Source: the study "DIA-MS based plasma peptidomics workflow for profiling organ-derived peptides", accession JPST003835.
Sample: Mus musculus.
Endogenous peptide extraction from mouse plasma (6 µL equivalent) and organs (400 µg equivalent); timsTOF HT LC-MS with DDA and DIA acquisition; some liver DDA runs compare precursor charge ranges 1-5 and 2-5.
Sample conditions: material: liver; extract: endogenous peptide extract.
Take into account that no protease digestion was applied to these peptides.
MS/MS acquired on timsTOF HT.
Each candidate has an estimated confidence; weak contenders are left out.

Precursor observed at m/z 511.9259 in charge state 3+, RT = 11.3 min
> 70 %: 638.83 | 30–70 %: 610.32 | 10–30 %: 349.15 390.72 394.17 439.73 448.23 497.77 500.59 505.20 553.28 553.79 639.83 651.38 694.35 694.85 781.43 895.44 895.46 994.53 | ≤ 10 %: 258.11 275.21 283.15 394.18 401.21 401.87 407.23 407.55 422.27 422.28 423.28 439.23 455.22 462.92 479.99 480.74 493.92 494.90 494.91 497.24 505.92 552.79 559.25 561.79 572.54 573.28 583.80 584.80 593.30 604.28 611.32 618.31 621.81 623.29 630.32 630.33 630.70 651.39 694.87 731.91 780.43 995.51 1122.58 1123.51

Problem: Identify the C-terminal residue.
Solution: K = lysine.

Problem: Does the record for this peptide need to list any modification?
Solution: No, there is none to report.

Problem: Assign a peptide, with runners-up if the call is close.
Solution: {"EQGPQVDETQFKK": "high, 99%"}

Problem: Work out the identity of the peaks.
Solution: 258.11 b2; 390.72 y6++; 394.17 b4-H2O; 422.28 y3; 439.23 y7-H2O++; 448.23 y7++; 497.77 y8++; 505.92 prec-H2O+++; 552.79 y9-H2O++; 553.28 y9-NH3++; 561.79 y9++; 610.32 y10++; 630.32 y11-NH3++; 638.83 y11++; 651.39 y5; 694.35 y12-NH3++; 694.85 y12-NH3++ 13C; 780.43 y6; 895.46 y7; 994.53 y8; 1122.58 y9

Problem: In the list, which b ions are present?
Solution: b2.

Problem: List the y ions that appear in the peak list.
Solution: y3, y5, y6, y7, y8, y9, y10 and y11.

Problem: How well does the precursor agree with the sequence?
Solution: With a calculated m/z of 511.9230, the error comes to +5.7 ppm.